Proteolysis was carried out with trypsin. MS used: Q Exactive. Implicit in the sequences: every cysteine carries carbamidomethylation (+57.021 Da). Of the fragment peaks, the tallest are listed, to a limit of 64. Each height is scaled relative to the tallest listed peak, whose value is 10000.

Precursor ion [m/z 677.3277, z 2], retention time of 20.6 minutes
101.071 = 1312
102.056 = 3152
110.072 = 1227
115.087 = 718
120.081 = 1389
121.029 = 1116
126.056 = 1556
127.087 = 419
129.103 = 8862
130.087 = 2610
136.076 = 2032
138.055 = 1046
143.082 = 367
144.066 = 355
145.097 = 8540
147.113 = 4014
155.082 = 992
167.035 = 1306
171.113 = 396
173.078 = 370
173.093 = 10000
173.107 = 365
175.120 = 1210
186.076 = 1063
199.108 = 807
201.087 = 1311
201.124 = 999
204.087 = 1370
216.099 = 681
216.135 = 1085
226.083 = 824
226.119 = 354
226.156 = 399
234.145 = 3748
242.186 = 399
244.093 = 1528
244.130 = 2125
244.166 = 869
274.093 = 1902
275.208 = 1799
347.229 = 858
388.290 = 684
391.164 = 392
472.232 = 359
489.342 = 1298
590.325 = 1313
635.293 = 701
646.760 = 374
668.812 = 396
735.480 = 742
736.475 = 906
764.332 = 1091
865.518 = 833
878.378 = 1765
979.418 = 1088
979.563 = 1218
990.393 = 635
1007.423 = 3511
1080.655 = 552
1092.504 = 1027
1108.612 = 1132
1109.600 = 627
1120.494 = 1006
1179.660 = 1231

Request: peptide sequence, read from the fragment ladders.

Precursor: m/z 677.3277; charge: 2+; neutral mass: 1352.641 Da.

y fragments, read from the C-terminus, starting with one water and one proton (19.018):
y1 147.113: +128.095 = K
y2 234.145: +87.032 = S
y3 347.229: +113.084 = L/I
Remainder from the last y ion to MH+: 1006.42 = a gap (residues unknown)

b series (read from the N-terminus; start 1.007, a proton):
b? 472.232: +471.225 = a gap (residues unknown)
b? 635.293: +163.061 = Y
b? 764.332: +129.039 = E
b? 878.378: +114.046 = N
b? 1007.423: +129.045 = E
b? 1120.494: +113.071 = L/I
Gap between the last b ion and the whole peptide (MH+, less water): 215.14 = a gap that may be K + S (this step gives no order)

From these steps alone: [gap 471.225]YENELSK. Leu and Ile weigh the same, so both are written L.

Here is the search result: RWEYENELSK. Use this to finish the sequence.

The gap of 471.225 is RWE, calculated 471.223.
Calculated mass 1352.636 Da; observed 1352.641 Da.

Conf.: almost certain, 99%
Labelled peaks: 102.056: Imm-E | 129.103: y1-H2O | 130.087: y1-NH3 | 136.076: Imm-Y | 147.113: y1 | 216.135: y2-H2O | 234.145: y2 | 347.229: y3 | 472.232: b3 | 635.293: b4 | 668.812: precursor-NH3^2 | 764.332: b5 | 878.378: b6 | 990.393: b7-NH3 | 1007.423: b7 | 1120.494: b8